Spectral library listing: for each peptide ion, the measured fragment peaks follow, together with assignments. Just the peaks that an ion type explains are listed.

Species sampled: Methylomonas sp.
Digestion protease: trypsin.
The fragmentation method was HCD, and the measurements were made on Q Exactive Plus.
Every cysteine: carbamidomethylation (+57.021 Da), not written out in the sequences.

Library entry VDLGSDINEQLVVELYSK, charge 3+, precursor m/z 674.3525
101.071 48 imm Q
102.055 29 imm E
129.103 100 y1-H2O
130.087 26 y1-NH3
136.076 83 imm Y
147.113 46 y1
187.108 16 a2
215.103 23 b2
234.145 18 y2
310.178 31 b3-H2O
328.187 15 b3
397.209 30 y3
510.289 13 y4
639.336 25 y5
700.348 13 b7
738.402 32 y6
837.473 35 y7
950.554 12 y8
Conf.: 0.99

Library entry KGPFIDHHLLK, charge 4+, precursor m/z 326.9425
101.108 3 a1
110.072 36 imm H
120.081 100 imm F
127.087 11 internal-GP-CO
129.103 43 y1-H2O
130.087 29 y1-NH3
133.086 2 b3-H2O++
147.113 26 y1
155.082 18 internal-GP
168.113 6 b2-H2O
169.097 12 b2-NH3
186.124 7 b2
217.134 7 internal-PF-CO
223.156 7 internal-HL-CO
225.099 5 internal-DH-CO
242.186 1 y2-H2O
245.129 5 internal-PF
251.150 15 internal-HL
253.093 14 internal-DH
255.673 1 y4++
260.198 7 y2
266.150 5 b3-NH3
275.125 7 internal-HH
283.177 3 b3
302.150 4 internal-GPF
324.204 6 y5++
364.234 2 internal-HLL
366.177 2 internal-IDH
372.711 4 y6-H2O++
373.280 3 y3
381.716 5 y6++
388.210 3 internal-HHL
390.152 18 internal-DHH
402.249 2 a4
413.219 6 b4-NH3
429.253 2 y7-H2O++
430.246 8 b4
438.260 2 y7++
501.292 2 internal-HHLL
503.236 13 internal-IDHH
510.340 7 y4
647.397 2 y5
762.422 2 y6
Conf.: 0.99

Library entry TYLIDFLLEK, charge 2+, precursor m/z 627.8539
102.055 1 imm E
120.081 9 imm F
129.102 5 y1-H2O
130.086 3 y1-NH3
136.076 17 imm Y
147.113 7 y1
199.181 8 internal-LI-CO
201.124 1 internal-ID-CO
215.139 1 internal-LE-CO
227.176 5 internal-LI
229.119 2 internal-ID
233.165 2 internal-FL-CO
235.107 2 internal-DF-CO
237.123 100 a2
243.134 2 internal-LE
258.145 6 y2-H2O
261.161 5 internal-FL
263.103 8 internal-DF
265.118 31 b2
276.156 6 y2
342.202 8 internal-LID
356.218 1 internal-LLE
374.244 2 internal-FLL
376.187 21 internal-IDF
378.202 4 b3
389.239 11 y3
489.271 15 internal-LIDF
502.324 5 y4
649.392 8 y5
764.419 10 y6
877.503 10 y7
990.588 9 y8
Conf.: 0.99